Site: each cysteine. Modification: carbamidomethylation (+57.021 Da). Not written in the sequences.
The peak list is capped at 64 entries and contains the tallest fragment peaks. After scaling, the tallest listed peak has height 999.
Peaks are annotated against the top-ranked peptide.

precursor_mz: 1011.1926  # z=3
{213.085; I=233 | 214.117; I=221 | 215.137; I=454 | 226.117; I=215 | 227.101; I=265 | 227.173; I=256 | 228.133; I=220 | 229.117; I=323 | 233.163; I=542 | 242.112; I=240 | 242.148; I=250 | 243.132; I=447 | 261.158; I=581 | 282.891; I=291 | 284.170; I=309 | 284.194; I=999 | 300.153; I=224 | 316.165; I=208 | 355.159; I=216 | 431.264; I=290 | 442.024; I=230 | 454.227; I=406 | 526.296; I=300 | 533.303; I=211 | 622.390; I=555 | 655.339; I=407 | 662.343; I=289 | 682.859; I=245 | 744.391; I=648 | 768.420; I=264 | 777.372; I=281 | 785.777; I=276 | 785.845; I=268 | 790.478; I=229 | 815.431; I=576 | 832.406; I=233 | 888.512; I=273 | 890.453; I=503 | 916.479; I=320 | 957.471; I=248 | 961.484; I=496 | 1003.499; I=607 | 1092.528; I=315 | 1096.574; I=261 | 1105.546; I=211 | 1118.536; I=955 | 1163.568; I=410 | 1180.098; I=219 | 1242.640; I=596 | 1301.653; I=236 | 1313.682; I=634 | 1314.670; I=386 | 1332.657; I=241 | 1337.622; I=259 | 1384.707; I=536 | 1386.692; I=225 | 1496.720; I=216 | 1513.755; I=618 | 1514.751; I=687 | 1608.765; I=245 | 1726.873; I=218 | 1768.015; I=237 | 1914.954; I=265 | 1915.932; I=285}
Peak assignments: 284.19 (b3); 1514.75 (y13 isotope); 1313.68 (y11); 1513.76 (y13); 1242.64 (y10); 1384.71 (y12); 655.34 (y5); 284.17 (y2); 526.30 (y4); 431.26 (b4); 1915.93 (y17); 768.42 (y6); 300.15 (int(VEA)); 1180.10 (y22++); 1496.72 (y13-NH3)
Interpretation: GLLFLETSALASTN[+0.9840]VEAAFNNVLEEIHK
Assignment confidence: uncertain
Also possible: GLLFLETSALASTNVEAAFNNVLEEIHK isolated at M+1 [outside chance]
A deamidated peptide is hard to tell from a heavier isotope of the unmodified one.

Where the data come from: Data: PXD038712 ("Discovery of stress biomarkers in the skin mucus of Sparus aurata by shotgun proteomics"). Sample: Sparus aurata. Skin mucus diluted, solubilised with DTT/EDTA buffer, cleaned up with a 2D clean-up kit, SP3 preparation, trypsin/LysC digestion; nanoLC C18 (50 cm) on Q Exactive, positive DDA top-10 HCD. Experimental condition: material: skin mucus; treatment: hypoxia. The proteins were cleaved with trypsin. The data come from Q Exactive.